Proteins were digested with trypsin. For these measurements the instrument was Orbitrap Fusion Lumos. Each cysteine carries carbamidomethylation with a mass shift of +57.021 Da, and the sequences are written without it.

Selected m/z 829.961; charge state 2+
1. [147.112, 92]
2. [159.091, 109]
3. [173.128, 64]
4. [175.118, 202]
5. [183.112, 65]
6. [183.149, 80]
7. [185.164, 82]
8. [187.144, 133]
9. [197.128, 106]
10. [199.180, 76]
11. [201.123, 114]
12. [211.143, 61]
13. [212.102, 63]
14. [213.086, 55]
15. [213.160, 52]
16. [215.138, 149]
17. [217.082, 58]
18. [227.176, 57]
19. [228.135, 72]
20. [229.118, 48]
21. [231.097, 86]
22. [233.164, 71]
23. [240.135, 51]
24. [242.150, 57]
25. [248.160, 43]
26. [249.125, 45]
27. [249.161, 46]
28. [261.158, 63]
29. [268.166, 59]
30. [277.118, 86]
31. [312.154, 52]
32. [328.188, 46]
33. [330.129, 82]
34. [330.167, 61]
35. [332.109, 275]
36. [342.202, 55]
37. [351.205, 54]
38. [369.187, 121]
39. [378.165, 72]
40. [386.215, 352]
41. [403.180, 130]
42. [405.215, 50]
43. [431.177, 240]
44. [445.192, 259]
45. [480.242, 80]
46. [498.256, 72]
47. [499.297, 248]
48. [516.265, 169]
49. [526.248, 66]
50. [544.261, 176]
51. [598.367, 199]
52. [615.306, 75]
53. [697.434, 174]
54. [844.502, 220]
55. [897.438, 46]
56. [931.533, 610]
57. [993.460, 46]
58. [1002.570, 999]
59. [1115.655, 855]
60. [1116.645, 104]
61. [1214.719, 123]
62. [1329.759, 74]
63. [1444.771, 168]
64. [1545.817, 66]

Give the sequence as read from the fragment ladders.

A precursor at m/z 829.961 with charge 2+ means a neutral mass of 1657.907 Da.

Start at 19.018 (water plus a proton) and follow the y series from the C-terminus:
y1 175.118: +156.100 = R
y3 386.215: +211.097 = tentatively N + P, order unknown
y4 499.297: +113.082 = L/I
y5 598.367: +99.070 = V
y6 697.434: +99.067 = V
y7 844.502: +147.068 = F
y8 931.533: +87.031 = S
y9 1002.570: +71.037 = A
y10 1115.655: +113.085 = L/I
y11 1214.719: +99.064 = V
y12 1329.759: +115.040 = D
y13 1444.771: +115.012 = D
y14 1545.817: +101.046 = T
The whole peptide (MH+) lies 113.10 above the last y ion, matching L/I

Here is the b series, read from the N-terminus and starting from a proton (1.007):
b2 215.138: +214.131 = tentatively L/I + T, order unknown
b3 330.167: +115.029 = D
b4 445.192: +115.025 = D
b5 544.261: +99.069 = V

So far the sequence reads LTDDVLASFVVL[211.097 Da]R, with masses in place of the unread parts. L = Leu or Ile.

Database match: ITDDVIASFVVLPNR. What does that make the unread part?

The gap of 211.097 is PN, calculated 211.096.
The whole peptide comes to 1657.904 Da, against 1657.907 measured.

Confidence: 99%
Labelled peaks: 175.118 -> y1, 386.215 -> y3, 499.297 -> y4, 598.367 -> y5, 697.434 -> y6, 844.502 -> y7, 931.533 -> y8, 1002.570 -> y9, 1115.655 -> y10, 1214.719 -> y11, 1329.759 -> y12, 1444.771 -> y13, 1545.817 -> y14, 215.138 -> b2, 330.167 -> b3, 445.192 -> b4, 544.261 -> b5, 369.187 -> y3-17, 197.128 -> b2-18, 312.154 -> b3-18, 526.248 -> b5-18, 187.144 -> a2, 516.265 -> a5, 183.149 -> int. LP-28, 185.164 -> int. VI-28, 211.143 -> int. LP, 212.102 -> int. PN, 213.160 -> int. VI, 217.082 -> int. TD, 328.188 -> int. DVI, 330.129 -> int. DDV, 332.109 -> int. TDD, 405.215 -> int. ASFV, 431.177 -> int. TDDV